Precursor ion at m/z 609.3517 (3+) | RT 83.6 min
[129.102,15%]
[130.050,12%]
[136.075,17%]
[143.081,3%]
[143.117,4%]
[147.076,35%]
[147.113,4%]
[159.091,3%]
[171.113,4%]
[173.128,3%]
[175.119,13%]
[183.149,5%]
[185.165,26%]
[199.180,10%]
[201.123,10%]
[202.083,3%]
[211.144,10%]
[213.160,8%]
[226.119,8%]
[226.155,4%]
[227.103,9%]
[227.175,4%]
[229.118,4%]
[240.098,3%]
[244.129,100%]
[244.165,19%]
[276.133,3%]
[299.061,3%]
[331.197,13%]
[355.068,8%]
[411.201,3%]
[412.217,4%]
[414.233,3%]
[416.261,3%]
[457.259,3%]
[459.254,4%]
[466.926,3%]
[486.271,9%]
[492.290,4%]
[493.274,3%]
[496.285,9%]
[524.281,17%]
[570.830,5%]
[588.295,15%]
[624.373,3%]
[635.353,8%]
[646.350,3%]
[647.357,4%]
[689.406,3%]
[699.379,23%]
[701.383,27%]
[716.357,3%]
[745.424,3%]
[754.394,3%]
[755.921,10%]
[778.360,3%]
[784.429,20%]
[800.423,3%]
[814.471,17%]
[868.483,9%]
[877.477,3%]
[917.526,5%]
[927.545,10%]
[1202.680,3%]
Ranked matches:
* LVSNPLFQLLLEQSPK - 99%
PTMs: none | Elemental formula: C85H140N20O24 | Monoisotopic mass: 1825.0349 Da | Organism: Phaeodactylum tricornutum | Order not shown by the fragments: L1-V2, S3-N4, P5-L6, F7-Q8
Peak labels: 129.102 -> y1-H2O, 147.113 -> y1, 185.165 -> a2, 213.160 -> b2, 226.155 -> y2-H2O, 244.165 -> y2, 331.197 -> y3, 412.217 -> internal SNPL, 414.233 -> b4, 459.254 -> y4, 486.271 -> internal PLFQ, 493.274 -> b5-H2O, 588.295 -> y5, 624.373 -> b6, 701.383 -> y6, 814.471 -> y7, 927.545 -> y8, 1202.680 -> y10

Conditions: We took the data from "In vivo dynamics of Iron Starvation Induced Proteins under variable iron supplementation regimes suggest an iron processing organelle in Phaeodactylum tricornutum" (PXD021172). Source species: Phaeodactylum tricornutum. Recorded for this sample: material: cells. The peptides come from proteins digested with trypsin. Data were collected on Q Exactive Plus.